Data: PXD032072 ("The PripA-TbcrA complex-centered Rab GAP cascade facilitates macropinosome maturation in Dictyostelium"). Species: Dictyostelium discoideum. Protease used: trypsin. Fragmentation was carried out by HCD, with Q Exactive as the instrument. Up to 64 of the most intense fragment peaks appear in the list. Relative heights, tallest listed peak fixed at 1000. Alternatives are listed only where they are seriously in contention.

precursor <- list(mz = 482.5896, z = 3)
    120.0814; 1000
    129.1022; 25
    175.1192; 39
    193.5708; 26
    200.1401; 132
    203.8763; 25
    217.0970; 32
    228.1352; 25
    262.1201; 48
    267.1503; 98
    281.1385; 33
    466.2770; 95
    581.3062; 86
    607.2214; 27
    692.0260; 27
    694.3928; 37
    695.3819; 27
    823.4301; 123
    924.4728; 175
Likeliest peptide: FFNLTELDKYR, probability 99%
PTMs: none | Monoisotopic mass: 1444.7351 Da | Error: +8.2 ppm | Intensity explained: 89% | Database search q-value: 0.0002 | From protein: Xaa-Pro dipeptidase (pepd, Q55E60) | Protein positions: 453-463 | Protein's organism: Dictyostelium discoideum | Precursor neutral mass: 1444.747 Da
What each peak is: 120.0814 = F immonium; 175.1192 = y1; 200.1401 = NL-CO internal; 228.1352 = NL internal; 262.1201 = FN internal; 267.1503 = a2; 466.2770 = y3; 581.3062 = y4; 694.3928 = y5; 823.4301 = y6; 924.4728 = y7